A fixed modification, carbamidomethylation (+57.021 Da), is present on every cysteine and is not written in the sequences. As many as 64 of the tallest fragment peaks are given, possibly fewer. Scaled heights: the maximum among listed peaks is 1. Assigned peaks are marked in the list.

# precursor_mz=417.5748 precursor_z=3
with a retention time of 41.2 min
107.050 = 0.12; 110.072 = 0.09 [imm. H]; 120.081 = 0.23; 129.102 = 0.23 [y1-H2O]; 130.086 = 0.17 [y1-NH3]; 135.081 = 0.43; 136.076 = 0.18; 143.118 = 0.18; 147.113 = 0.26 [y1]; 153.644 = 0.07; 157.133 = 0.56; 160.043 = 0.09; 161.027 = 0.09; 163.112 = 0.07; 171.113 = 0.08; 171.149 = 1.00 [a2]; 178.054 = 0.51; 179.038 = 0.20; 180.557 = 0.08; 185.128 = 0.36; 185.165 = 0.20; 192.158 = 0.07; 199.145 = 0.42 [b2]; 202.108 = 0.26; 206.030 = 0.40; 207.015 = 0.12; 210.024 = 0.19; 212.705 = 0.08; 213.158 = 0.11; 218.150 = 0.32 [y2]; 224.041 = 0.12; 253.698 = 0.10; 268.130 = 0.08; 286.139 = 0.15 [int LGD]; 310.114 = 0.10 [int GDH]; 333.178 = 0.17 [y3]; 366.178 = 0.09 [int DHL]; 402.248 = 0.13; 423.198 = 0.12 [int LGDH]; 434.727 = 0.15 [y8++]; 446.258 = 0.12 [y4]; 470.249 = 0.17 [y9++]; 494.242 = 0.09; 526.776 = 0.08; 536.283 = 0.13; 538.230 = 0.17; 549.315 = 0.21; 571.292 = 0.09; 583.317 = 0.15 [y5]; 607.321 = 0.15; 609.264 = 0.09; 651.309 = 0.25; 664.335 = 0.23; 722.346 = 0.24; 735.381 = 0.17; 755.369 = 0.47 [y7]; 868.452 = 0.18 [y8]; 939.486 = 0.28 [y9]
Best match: VVIALGDHLN[Deamidated]AK
P(correct): 99%
Close rivals: none close
Modified residues: deamidation on N10
Molecular formula: C56H95N15O17
Calculated mass: 1249.7030 Da
Error: -0.4 ppm
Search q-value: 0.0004
Observed mass: 1249.703 Da

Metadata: Protein cleavage by trypsin. Run on Q Exactive, fragmented with HCD.